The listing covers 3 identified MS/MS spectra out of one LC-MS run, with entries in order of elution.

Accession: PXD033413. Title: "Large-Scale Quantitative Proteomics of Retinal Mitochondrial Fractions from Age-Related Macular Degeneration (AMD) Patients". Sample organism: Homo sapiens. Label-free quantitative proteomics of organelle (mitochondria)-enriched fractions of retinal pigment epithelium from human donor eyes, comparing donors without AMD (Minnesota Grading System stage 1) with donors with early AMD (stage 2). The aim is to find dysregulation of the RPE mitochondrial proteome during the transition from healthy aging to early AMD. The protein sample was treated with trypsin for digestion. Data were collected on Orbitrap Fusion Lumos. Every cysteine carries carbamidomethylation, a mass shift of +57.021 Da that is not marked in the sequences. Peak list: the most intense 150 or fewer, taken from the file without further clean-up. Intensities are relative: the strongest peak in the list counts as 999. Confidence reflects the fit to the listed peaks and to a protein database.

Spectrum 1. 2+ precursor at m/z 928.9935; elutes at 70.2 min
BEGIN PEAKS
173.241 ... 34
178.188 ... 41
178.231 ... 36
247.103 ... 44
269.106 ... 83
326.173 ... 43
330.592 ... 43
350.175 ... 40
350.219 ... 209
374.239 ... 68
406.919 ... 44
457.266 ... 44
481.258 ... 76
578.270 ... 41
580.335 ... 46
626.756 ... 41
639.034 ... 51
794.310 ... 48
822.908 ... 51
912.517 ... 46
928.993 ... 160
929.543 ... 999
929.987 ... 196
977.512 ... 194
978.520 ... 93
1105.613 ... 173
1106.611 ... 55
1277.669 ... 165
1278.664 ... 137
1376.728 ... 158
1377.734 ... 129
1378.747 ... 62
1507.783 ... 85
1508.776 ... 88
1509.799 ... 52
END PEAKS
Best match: VLHMVGDKPVFSFQPR [90%]
Elemental formula: C86H133N23O21S
From protein: Serine--tRNA ligase, mitochondrial (SARS2, Q9NP81)
Observed mass: 1855.972 Da
Ion assignments: 269.106 internal HM | 350.219 b3 | 481.258 b4 | 580.335 b5 | 822.908 y14²⁺ | 928.993 parent²⁺ | 977.512 b9 | 978.520 b9 isotope | 1105.613 y9 | 1106.611 y9 isotope | 1277.669 y11 | 1278.664 y11 isotope | 1376.728 y12 | 1377.734 y12 isotope | 1378.747 y12 2nd isotope | 1507.783 y13 | 1508.776 y13 isotope

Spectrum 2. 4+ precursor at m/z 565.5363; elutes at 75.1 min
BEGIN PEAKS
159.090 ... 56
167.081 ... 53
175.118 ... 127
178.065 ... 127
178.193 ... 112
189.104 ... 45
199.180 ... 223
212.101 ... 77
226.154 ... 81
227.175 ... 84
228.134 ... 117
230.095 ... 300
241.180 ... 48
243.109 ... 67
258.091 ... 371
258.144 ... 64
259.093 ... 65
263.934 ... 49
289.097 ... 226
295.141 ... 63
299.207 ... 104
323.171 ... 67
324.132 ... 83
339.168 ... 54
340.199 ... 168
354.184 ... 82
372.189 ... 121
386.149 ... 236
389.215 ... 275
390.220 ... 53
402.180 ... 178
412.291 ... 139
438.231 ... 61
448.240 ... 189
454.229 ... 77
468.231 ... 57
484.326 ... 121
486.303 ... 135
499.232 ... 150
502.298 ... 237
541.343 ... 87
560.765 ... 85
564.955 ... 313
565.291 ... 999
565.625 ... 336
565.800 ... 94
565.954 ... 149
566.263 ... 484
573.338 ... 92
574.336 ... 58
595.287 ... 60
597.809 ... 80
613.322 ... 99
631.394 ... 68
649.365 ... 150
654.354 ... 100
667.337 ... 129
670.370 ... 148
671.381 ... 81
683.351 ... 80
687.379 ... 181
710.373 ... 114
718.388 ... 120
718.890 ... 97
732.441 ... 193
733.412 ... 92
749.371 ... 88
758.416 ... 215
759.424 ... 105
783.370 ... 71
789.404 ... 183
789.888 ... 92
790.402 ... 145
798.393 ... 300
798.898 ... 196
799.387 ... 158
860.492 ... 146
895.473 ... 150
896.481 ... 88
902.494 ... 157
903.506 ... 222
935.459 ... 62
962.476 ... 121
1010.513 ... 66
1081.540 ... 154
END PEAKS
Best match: KGILEEYEKENYNFLNQK [99%]
Elemental formula: C102H155N25O33
From protein: Regulator of G-protein signaling 9 (RGS9, O75916)
Observed mass: 2258.116 Da
Ion assignments: 258.144 y2-NH3 | 299.207 b3 | 372.189 y3-NH3 | 389.215 y3 | 390.220 y3 isotope | 412.291 b4 | 502.298 y4 | 541.343 b5 | 649.365 y5 | 667.337 b11²⁺ | 670.370 b6 | 962.476 b8

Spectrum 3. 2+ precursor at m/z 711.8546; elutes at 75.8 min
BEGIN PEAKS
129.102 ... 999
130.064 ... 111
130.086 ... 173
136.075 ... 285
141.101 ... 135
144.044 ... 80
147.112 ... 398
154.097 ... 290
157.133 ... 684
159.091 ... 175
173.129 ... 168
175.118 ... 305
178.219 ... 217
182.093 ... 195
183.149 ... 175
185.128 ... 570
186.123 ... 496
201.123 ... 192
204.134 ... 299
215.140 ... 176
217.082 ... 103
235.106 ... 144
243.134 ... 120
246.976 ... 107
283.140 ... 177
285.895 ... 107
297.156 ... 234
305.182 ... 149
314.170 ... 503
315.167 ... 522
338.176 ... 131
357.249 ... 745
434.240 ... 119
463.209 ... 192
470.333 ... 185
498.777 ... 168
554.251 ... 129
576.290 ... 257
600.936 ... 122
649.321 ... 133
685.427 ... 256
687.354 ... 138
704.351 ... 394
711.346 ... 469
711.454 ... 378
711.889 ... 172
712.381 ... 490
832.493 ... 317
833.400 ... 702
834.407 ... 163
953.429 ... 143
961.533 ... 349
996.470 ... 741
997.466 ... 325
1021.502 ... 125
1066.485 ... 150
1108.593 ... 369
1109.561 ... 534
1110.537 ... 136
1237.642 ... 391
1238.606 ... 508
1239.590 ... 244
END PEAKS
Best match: ALELYEQLCQR [99%]
Elemental formula: C61H99N17O20S
From protein: Cytoplasmic dynein 2 heavy chain 1 (DYNC2H1, Q8NCM8)
Observed mass: 1421.695 Da
Ion assignments: 136.075 immonium Y | 157.133 a2 | 175.118 y1 | 185.128 b2 | 314.170 b3 | 463.209 y3 | 576.290 y4 | 704.351 y5 | 833.400 y6 | 834.407 y6 isotope | 996.470 y7 | 997.466 y7 isotope | 1109.561 y8 | 1238.606 y9
Another precursor seems to contribute: GKEFEFSQLPLK [z=2] - 147.112 y1 | 186.123 b2 | 315.167 b3 | 357.249 y3 | 470.333 y4 | 685.427 y6 | 832.493 y7 | 961.533 y8 | 1237.642 y10